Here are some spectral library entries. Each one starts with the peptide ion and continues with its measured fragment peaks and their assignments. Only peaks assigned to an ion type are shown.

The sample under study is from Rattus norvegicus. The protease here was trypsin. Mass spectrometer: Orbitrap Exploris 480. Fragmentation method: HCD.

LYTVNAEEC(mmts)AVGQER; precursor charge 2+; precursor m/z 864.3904
```text
- 136.0757 20% [imm Y]
- 173.1283 15% [internal TV-28]
- 175.1190 8% [y1]
- 183.1130 3% [internal TV-18]
- 186.0872 5% [internal NA]
- 201.1232 9% [internal TV]
- 214.1190 2% [internal VN]
- 247.1084 2% [internal YT-18]
- 249.1596 37% [a2]
- 265.1176 5% [internal YT]
- 277.1545 35% [b2]
- 304.1624 5% [y2]
- 315.1288 2% [internal NAE]
- 315.1674 7% [internal TVN]
- 360.1916 32% [b3-18]
- 378.2022 32% [b3]
- 386.2030 5% [internal TVNA]
- 444.1716 2% [internal NAEE]
- 449.2781 2% [a4]
- 459.2605 11% [b4-18]
- 472.2171 2% [y4-17]
- 477.2709 2% [b4]
- 489.2415 38% [y4]
- 573.3046 3% [b5-18]
- 574.2903 8% [b5-17]
- 588.3098 14% [y5]
- 591.3113 3% [b5]
- 644.3464 2% [b6-18]
- 645.3254 5% [b6-17]
- 659.3467 14% [y6]
- 662.3514 4% [b6]
- 774.3651 2% [b7-17]
- 808.3436 30% [y7]
- 855.3831 4% [p-18^2]
- 919.3719 2% [y8-18]
- 937.3859 39% [y8]
- 1048.4164 5% [y9-18]
- 1051.4259 2% [b9-18]
- 1066.4297 60% [y9]
- 1137.4663 48% [y10]
- 1233.4994 3% [y11-18]
- 1234.4838 11% [y11-17]
- 1251.5092 100% [y11]
- 1333.5605 2% [y12-17]
- 1350.5782 26% [y12]
- 1434.6024 4% [y13-17]
- 1451.6265 30% [y13]
```
Confidence: secure, 99%

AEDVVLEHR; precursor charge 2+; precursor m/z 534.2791
```text
- 110.0708 2% [imm H]
- 171.1492 3% [internal VV-28]
- 173.0920 56% [a2]
- 175.1188 19% [y1]
- 185.1655 2% [internal VL-28]
- 187.1076 18% [internal DV-28]
- 199.1451 2% [internal VV]
- 201.0869 47% [b2]
- 213.1601 2% [internal VL]
- 215.1029 7% [internal DV]
- 227.0661 3% [internal ED-18]
- 245.0768 10% [internal ED]
- 277.6559 2% [y4^2]
- 295.1532 3% [y2-17]
- 298.1038 2% [b3-18]
- 312.1779 32% [y2]
- 314.1715 4% [internal DVV]
- 316.1137 82% [b3]
- 326.1346 2% [internal EDV-18]
- 327.1896 5% [y5^2]
- 344.1461 4% [internal EDV]
- 376.7227 6% [y6^2]
- 387.1871 23% [a4]
- 415.1819 22% [b4]
- 423.2112 1% [y3-18]
- 424.1973 2% [y3-17]
- 434.2352 14% [y7^2]
- 441.2199 24% [y3]
- 486.2555 4% [a5]
- 489.7531 6% [y8-18^2]
- 498.7571 6% [y8^2]
- 514.2506 5% [b5]
- 537.2822 3% [y4-17]
- 554.3040 77% [y4]
- 636.3480 3% [y5-17]
- 653.3727 100% [y5]
- 752.4410 26% [y6]
- 867.4664 74% [y7]
- 996.5191 3% [y8]
```
Confidence: secure, 99%

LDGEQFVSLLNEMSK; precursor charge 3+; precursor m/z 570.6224
```text
- 120.0809 100% [imm F]
- 129.1023 18% [y1-18]
- 130.0862 7% [y1-17]
- 147.1129 18% [y1]
- 173.0561 11% [internal DG]
- 187.0712 6% [internal GE]
- 199.1807 8% [internal LL-28]
- 201.1236 27% [a2]
- 227.1763 8% [internal LL]
- 229.1184 10% [b2]
- 234.1438 14% [y2]
- 244.0934 12% [internal NE]
- 286.1414 7% [b3]
- 302.0976 8% [internal DGE]
- 315.1307 11% [internal GEQ]
- 357.1783 11% [internal LNE]
- 365.1852 15% [y3]
- 415.1837 6% [b4]
- 430.1576 9% [internal DGEQ]
- 462.1944 5% [internal GEQF]
- 494.2273 10% [y4]
- 543.2385 32% [b5]
- 591.2497 6% [y5-17]
- 608.2673 51% [y5]
- 662.3174 7% [a6]
- 672.3066 7% [b6-18]
- 690.3121 36% [b6]
- 721.3540 67% [y6]
- 834.4355 21% [y7]
- 858.4128 10% [b8-18]
- 904.4487 7% [y8-17]
- 921.4706 93% [y8]
- 1020.5487 8% [y9]
```
Confidence: secure, 99%

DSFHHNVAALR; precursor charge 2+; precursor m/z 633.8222
```text
- 110.0712 61% [imm H]
- 120.0808 17% [imm F]
- 129.1122 5% [imm R]
- 175.1191 33% [y1]
- 214.1190 6% [internal NV]
- 390.7263 23% [y7^2]
- 430.2752 10% [y4]
- 459.2610 57% [y8^2]
- 487.1895 24% [b4]
- 490.2234 7% [b9^2]
- 529.3452 6% [y5]
- 576.3072 29% [y10^2]
- 625.3043 50% [p-17^2]
- 643.3886 46% [y6]
- 738.3004 8% [b6]
- 780.4469 100% [y7]
- 837.3630 15% [b7]
- 979.4397 7% [b9]
```
Confidence: secure, 99%

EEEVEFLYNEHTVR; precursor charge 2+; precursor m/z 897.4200
```text
- 110.0708 9% [imm H]
- 120.0802 11% [imm F]
- 136.0753 11% [imm Y]
- 175.1189 41% [y1]
- 229.1178 10% [internal EV]
- 241.0807 22% [b2-18]
- 259.0911 32% [b2]
- 370.1241 41% [b3-18]
- 375.2313 14% [y3]
- 388.1364 47% [b3]
- 469.1908 22% [b4-18]
- 487.2051 10% [b4]
- 512.2962 19% [y4]
- 516.2604 9% [y8^2]
- 589.7985 9% [y9^2]
- 598.2375 16% [b5-18]
- 616.2491 16% [b5]
- 641.3330 16% [y5]
- 654.3186 13% [y10^2]
- 703.8566 14% [y11^2]
- 755.3774 43% [y6]
- 763.3043 11% [b6]
- 768.3788 12% [y12^2]
- 888.4152 26% [p-18^2]
- 918.4424 100% [y7]
- 1031.5229 73% [y8]
- 1039.4502 8% [b8]
- 1178.6002 87% [y9]
- 1307.6343 95% [y10]
- 1406.6979 16% [y11]
- 1535.7770 8% [y12]
```
Confidence: secure, 99%

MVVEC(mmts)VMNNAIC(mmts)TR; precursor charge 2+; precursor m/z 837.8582
```text
- 171.1489 6% [internal VV-28]
- 175.1194 24% [y1]
- 199.1439 6% [internal VV]
- 201.1232 13% [internal VE-28]
- 203.1212 95% [a2]
- 229.1186 25% [internal VE]
- 231.1162 100% [b2]
- 276.1656 6% [y2]
- 279.0446 6% [internal EC(mmts)]
- 330.1852 28% [b3]
- 378.1144 22% [internal VEC(mmts)]
- 425.1617 34% [y3]
- 459.2255 13% [b4]
- 477.1812 11% [internal VVEC(mmts)]
- 538.2474 18% [y4]
- 608.2233 14% [b5]
- 609.2849 16% [y5]
- 707.2880 8% [b6]
- 723.3281 19% [y6]
- 951.3925 9% [y8-17]
- 968.4102 96% [y8]
- 1067.4841 49% [y9]
- 1216.4736 75% [y10]
- 1328.4995 9% [y11-17]
- 1345.5175 72% [y11]
- 1444.5854 52% [y12]
```
Confidence: secure, 99%